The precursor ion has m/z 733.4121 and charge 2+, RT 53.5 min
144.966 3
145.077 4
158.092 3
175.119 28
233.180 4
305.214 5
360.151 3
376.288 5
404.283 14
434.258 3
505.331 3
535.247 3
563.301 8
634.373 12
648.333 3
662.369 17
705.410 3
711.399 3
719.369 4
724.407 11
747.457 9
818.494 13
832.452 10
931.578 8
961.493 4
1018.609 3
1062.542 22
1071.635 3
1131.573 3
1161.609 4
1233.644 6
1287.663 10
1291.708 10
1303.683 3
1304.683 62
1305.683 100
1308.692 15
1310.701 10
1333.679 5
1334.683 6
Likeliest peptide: (+304.21)-VTELALSASDR (confidence 0.99)
PTMs: a TMTpro tag on the N-terminus | Molecular formula: C56[13C]7H109N15[15N]2O22 | Calculated monoisotopic mass: 1464.8109 Da | Precursor mass error: -0.8 ppm | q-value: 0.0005 | Source protein: DNA-dependent protein kinase catalytic subunit (Prkdc, P97313) | Residues: 912-922 | Taxon: Mus musculus | Precursor neutral mass: 1464.810 Da | Residues the ladder does not order: A8-D10
Peak identities: 158.092 y1-NH3, 175.119 y1, 305.214 whole tag, 360.151 y3-NH3, 376.288 a1, 404.283 b1, 505.331 b2, 535.247 y5, 634.373 b3, 648.333 y6, 719.369 y7, 724.407 precursor-H2O++, 747.457 b4, 818.494 b5, 832.452 y8, 931.578 b6, 961.493 y9, 1018.609 b7, 1062.542 y10, 1071.635 b8-H2O, 1291.708 b10

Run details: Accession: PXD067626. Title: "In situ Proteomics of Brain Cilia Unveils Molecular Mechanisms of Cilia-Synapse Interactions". This one is from Mus musculus. Conditions of this sample: extract: streptavidin-enriched biotinylated proteins; fraction: fraction 4. Proteins were digested with trypsin. Tandem mass spectra were obtained by HCD.